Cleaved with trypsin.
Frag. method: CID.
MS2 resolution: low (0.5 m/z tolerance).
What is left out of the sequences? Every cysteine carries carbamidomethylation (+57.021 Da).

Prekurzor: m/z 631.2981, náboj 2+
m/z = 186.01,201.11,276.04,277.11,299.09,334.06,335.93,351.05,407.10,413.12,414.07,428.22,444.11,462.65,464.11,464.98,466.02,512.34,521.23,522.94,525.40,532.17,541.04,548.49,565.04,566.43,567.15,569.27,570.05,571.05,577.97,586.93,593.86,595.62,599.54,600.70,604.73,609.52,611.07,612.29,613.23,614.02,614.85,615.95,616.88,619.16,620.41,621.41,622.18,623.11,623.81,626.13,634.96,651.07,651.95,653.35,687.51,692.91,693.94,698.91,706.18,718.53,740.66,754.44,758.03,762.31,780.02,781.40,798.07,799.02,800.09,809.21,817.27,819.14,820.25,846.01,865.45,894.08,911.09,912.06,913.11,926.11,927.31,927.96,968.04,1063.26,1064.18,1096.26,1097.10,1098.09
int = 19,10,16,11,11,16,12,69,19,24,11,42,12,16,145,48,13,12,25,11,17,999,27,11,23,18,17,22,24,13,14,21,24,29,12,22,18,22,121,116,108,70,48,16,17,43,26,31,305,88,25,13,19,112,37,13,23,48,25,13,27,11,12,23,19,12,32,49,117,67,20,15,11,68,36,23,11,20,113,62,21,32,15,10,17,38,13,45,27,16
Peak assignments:
- y3, 351.05
- y4, 464.11
- y4 isotope, 464.98
- y5, 611.07
- parent-H2O++, 622.18
- b6, 651.07
- b6 isotope, 651.95
- b7-H2O, 780.02
- b7, 798.07
- b7 isotope, 799.02
- b8, 911.09
- b8 isotope, 912.06
Sequence: FSDGPFFLGQF
Match confidence: 99%
Modifications: none
Elemental formula: C63H80N12O16
Calculated mass: 1260.5815 Da
Precursor error: +0.1 ppm
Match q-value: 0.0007
Termini: one end was not made by the enzyme
Order taken from the database: F1-F6, G9-F11